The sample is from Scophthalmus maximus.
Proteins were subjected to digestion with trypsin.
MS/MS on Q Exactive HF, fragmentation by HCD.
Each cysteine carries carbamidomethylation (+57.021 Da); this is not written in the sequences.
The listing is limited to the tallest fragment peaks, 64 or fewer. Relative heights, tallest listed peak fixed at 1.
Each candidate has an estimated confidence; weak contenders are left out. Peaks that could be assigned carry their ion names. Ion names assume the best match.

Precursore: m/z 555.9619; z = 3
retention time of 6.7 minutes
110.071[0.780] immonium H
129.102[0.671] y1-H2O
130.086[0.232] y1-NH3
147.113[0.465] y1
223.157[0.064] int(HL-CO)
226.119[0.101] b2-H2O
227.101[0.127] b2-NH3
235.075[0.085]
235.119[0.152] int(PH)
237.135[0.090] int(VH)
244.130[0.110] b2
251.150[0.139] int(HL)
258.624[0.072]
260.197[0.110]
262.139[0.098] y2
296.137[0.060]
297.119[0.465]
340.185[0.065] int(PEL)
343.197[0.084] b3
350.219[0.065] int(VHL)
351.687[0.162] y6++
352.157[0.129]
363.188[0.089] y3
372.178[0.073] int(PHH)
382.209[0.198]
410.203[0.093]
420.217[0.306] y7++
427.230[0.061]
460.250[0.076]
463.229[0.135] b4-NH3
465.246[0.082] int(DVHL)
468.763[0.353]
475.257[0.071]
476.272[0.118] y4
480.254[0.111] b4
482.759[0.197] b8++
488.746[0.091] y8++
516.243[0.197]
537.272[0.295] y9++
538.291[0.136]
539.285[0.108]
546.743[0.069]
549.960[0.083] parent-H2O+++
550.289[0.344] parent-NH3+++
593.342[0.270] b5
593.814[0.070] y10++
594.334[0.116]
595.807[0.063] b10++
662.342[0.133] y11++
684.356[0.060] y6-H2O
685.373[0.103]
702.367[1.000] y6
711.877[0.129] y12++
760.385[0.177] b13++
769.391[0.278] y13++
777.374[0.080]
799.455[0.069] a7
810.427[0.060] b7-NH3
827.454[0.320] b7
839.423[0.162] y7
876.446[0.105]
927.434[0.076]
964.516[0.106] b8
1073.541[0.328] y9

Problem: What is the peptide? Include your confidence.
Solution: KDVHLPHHPELTDK
Match confidence: 0.99
Other contenders: -

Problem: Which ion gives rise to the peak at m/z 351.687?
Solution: Ion: y6++. m/z: 351.687. Corresponds to the last 6 residues (PELTDK), charge 2+.

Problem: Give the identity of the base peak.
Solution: The annotation at m/z 702.367 is y6, which stands for the last 6 residues (PELTDK), charge 1+.

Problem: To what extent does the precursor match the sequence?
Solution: The error is +0.3 ppm relative to the theoretical m/z of 555.9618.

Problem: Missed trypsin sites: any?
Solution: 1 (after K1).